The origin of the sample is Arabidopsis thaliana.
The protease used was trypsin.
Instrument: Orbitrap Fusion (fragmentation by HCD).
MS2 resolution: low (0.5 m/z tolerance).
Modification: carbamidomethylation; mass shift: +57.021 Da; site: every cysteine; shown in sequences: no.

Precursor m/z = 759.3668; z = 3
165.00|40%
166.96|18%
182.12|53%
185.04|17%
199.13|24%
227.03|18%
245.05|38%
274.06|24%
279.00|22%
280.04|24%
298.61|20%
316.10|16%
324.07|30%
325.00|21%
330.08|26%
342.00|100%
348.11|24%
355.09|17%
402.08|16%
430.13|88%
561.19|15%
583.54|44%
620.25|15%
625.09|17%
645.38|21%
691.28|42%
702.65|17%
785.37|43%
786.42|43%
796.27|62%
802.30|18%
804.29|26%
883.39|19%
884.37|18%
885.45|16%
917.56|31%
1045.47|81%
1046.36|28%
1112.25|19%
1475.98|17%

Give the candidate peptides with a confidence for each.
ILQPHSQIGAPM[Oxidation]ANPSYLCY
Probability correct: 99%

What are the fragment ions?
342.00 is y2; 1045.47 is b10; 182.12 is y1; 165.00 is y1-NH3; 917.56 is b8; 324.07 is y2-H2O; 1046.36 is b10 isotope; 804.29 is b7; 199.13 is a2; 645.38 is b12++; 802.30 is y6; 227.03 is b2; 355.09 is b3; 561.19 is a5